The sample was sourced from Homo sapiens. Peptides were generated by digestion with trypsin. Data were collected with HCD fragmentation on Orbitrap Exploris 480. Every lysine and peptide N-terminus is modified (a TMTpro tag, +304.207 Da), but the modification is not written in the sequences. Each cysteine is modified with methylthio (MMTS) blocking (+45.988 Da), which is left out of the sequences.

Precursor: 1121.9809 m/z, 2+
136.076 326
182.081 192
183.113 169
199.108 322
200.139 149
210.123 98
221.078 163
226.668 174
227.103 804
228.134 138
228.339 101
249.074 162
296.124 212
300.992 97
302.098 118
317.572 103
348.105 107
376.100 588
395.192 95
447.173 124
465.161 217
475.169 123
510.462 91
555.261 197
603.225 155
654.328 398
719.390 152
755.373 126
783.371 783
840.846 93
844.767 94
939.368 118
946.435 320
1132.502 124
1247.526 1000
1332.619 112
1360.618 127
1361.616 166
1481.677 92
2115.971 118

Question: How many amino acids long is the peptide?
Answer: It has 16 residues.

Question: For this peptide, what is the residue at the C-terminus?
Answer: That is tyrosine (Y).

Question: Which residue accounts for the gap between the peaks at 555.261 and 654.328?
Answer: Delta = 99.067; match: valine (V) (residue mass 99.068).

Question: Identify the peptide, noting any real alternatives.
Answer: CTVEYGEDLPECVQVY (confidence 99%)

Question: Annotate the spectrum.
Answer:
mz,ion
1247.53,b8
783.37,b4
376.10,internal-PEC
654.33,b3
136.08,imm. Y
946.44,b5
465.16,internal-YGED
555.26,b2
182.08,y1
1361.62,b9 M+1
603.23,internal-PECVQ
1360.62,b9
755.37,a4
1132.50,b7
475.17,internal-PECV
302.10,internal-GED
1332.62,a9

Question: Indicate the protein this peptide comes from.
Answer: DNA (cytosine-5)-methyltransferase 1 (DNMT1, P26358), residues 1060 to 1075.

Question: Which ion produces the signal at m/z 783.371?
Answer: The peak at m/z 783.371 is the ion b4, which here means the first 4 residues (CTVE), charge 1+.

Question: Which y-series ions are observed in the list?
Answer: y1.